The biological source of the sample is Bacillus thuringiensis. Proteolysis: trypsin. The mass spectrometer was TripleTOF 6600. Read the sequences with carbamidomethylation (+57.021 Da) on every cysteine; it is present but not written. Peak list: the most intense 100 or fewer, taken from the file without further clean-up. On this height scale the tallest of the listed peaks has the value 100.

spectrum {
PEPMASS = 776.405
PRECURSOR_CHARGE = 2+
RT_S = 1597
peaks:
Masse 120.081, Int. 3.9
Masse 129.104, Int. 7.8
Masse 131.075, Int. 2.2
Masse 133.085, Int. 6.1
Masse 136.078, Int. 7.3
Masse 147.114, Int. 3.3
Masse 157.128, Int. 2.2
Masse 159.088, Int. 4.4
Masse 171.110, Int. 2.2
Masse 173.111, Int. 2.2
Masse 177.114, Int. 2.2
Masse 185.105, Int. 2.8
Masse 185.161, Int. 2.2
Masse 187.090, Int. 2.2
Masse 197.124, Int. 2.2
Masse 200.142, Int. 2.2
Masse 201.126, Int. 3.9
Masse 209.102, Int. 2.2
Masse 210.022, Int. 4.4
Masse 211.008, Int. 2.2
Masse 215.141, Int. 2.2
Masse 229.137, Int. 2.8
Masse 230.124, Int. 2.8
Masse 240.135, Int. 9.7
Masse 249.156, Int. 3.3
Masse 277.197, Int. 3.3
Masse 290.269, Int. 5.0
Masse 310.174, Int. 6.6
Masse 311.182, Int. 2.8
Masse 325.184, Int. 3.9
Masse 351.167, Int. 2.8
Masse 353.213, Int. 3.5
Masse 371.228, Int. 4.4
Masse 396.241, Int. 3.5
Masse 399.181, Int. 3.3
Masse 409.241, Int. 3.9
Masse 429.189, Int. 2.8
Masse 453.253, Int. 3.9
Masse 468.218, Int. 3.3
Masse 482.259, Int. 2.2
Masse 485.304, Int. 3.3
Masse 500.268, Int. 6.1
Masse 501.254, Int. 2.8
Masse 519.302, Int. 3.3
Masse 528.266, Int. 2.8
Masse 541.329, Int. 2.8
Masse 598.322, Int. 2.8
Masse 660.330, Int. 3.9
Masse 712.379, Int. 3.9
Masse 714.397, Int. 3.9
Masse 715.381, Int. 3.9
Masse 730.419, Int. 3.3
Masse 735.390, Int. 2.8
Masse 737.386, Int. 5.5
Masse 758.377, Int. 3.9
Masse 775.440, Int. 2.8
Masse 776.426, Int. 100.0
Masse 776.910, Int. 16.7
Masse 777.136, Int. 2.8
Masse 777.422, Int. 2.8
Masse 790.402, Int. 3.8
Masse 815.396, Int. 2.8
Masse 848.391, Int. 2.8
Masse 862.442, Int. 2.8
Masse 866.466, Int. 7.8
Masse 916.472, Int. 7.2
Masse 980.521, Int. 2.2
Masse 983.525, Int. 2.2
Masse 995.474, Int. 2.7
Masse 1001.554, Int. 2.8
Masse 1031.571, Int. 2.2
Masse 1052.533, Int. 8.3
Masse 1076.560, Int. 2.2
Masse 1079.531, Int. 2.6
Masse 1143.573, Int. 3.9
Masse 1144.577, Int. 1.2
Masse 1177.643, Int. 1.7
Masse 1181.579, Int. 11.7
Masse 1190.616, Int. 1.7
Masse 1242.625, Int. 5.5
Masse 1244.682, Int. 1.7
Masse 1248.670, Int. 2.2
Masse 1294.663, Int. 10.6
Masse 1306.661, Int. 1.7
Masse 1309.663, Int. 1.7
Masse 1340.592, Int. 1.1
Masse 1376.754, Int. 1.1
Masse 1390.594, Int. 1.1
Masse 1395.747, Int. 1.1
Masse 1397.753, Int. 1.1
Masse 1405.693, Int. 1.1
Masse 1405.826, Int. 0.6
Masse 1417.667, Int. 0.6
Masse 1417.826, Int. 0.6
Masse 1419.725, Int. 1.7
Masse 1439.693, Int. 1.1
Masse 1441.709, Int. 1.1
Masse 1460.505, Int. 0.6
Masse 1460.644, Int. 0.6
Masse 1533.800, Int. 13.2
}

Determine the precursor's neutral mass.
Mass (neutral) 1550.795 Da, computed as (m/z − 1.00728) × 2.

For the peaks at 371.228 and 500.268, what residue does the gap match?
The spacing of 129.040 matches glutamate (E), whose residue mass is 129.043.

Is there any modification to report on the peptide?
Modifications to report: none.

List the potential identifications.
* EKLEWETNIVYK: 0.99

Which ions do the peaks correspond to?
y9 1181.579 | y10 1294.663 | b2-H2O 240.135 | y8 1052.533 | y7 866.466 | imm(Y) 136.078 | y2 310.174 | b4 500.268 | b10 1242.625 | b3 371.228 | b9 1143.573 | y3 409.241 | b3-H2O 353.213 | y1 147.114 | b6 815.396 | b4-H2O 482.259 | b9 M+1 1144.577 | b11 1405.693

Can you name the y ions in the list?
y1, y2, y3, y7, y8, y9 and y10.

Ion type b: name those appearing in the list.
b3, b4, b6, b9, b10 and b11.